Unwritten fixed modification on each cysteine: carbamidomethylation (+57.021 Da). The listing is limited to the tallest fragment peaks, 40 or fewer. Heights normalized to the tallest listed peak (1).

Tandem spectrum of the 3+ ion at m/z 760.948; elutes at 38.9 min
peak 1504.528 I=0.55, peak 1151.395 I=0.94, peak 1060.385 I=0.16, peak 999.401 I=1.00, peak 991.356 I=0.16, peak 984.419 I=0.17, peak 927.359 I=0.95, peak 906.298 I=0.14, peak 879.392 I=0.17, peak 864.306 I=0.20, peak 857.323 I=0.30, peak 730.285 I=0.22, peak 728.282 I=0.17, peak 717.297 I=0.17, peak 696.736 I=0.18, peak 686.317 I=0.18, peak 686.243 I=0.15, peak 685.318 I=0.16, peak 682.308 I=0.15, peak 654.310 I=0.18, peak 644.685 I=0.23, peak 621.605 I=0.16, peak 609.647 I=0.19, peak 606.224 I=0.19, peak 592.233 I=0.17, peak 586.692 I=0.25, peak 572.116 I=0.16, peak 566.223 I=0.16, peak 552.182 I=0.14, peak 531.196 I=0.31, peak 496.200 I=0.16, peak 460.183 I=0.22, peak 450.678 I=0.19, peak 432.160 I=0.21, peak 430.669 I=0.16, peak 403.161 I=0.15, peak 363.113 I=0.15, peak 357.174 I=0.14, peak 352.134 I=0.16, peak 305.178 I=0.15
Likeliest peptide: LCEGDQCQCMAAECCNFK
Certainty: fairly confident, 90%
Molecular formula: C87H137N27O33S6; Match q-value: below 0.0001; Measured neutral mass: 2279.822 Da; Residues the ladder does not order: L1-E3, D5-Q8, C14-K18
Peak identities:
m/z 728.28: y5
m/z 857.32: y6 +E
m/z 999.40: y8 +AA
m/z 403.16: b3 +LCE
m/z 460.18: b4 +G
m/z 991.36: b8
m/z 1151.40: b9 +C
m/z 686.24: b6-NH3
m/z 363.11: int CMA

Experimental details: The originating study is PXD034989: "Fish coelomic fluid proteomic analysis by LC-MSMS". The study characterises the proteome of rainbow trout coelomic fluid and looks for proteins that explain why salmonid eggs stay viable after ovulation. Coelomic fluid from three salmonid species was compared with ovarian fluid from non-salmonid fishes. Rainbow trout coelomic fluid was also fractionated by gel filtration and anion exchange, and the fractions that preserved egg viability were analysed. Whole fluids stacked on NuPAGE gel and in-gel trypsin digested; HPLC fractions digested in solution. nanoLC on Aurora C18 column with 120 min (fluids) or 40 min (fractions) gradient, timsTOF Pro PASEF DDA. Proteins were proteolysed with trypsin. Spectra were acquired on timsTOF Pro.